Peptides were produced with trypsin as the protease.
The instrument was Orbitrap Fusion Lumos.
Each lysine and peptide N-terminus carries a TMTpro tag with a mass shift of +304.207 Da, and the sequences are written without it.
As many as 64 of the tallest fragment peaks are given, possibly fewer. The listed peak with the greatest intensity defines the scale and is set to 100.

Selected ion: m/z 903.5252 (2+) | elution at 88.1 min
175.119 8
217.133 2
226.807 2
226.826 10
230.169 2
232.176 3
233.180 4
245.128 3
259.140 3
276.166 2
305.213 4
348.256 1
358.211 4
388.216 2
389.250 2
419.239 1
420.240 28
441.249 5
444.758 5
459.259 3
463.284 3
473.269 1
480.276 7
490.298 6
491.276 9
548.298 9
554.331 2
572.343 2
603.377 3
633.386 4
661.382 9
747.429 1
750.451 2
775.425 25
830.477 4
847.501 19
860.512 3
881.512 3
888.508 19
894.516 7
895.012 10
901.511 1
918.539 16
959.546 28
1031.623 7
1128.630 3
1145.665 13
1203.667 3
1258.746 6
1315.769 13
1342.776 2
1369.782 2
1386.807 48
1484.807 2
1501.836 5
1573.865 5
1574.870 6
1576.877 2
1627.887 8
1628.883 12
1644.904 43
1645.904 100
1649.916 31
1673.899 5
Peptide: DAGLNIAPFITLTR
P(correct): 99%
Mods: only the fixed ones; Elemental formula: C76[13C]7H137N19[15N]2O23; Precursor error: -0.7 ppm; Explained intensity: 56%; Residues whose order the peaks leave open: none
Fragment assignments:
175.119: y1
217.133: PF-CO internal
245.128: PF internal
259.140: y2-NH3
276.166: y2
305.213: intact tag
358.211: PFI internal
389.250: y3
420.240: b1
459.259: PFIT internal
463.284: a2
473.269: b2-H2O
490.298: y4
491.276: b2
548.298: b3
572.343: PFITL internal
603.377: y5
633.386: a4
661.382: b4
747.429: a5
750.451: y6
775.425: b5
830.477: y7-NH3
847.501: y7
860.512: a6
888.508: b6
894.516: precursor-H2O(2+)
895.012: precursor-NH3(2+)
901.511: y8-NH3
918.539: y8
959.546: b7
1031.623: y9
1128.630: y10-NH3
1145.665: y10
1203.667: b9
1258.746: y11
1315.769: y12
1369.782: y13-NH3
1386.807: y13